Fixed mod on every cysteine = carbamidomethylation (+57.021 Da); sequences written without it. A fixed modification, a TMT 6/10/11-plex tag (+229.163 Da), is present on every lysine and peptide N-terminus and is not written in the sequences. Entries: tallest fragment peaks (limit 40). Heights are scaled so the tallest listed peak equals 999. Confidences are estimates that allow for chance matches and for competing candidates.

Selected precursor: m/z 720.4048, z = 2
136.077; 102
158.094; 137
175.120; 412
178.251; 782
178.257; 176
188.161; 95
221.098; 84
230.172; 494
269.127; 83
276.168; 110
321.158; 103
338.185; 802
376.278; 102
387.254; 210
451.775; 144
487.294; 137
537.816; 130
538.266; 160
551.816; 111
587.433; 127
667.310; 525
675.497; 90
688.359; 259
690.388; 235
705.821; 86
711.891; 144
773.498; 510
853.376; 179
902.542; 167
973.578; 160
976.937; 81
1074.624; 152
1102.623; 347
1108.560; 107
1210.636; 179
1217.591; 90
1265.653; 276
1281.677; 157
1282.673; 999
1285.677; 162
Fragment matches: y1 (175.12), y2 (338.19), y4 (538.27), y5 (667.31), y7 (853.38), b1 (587.43), b3 (773.50), b4 (902.54), b4^2+ (451.78), b5 (973.58), b5^2+ (487.29), b6 (1102.62), b6^2+ (551.82), y1-17 (158.09), y2-17 (321.16), a6 (1074.62), parent-17^2+ (711.89), imm(Y) (136.08), whole tag (230.17)
Sequences that fit:
#1 KADEAEYR - firm
Modified residues: only the fixed ones
Molecular formula: C57[13C]8H104N14[15N]2O20
Precursor error: +8.9 ppm
Bonds covered: 6 of 7
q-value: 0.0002
Protein match: Methyltransferase type 11 (Dhaf_0334, B8G0Y2)
Taxon: Desulfitobacterium hafniense
Precursor neutral mass: 1438.795 Da

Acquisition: Source organism: Desulfitobacterium hafniense DCB-2. Experimental condition: strain: DCB-2; material: cells; extract: OFF-Gel peptide fraction; fraction: 01. Digestion enzyme: trypsin. Data were collected with HCD fragmentation on Orbitrap Fusion Lumos.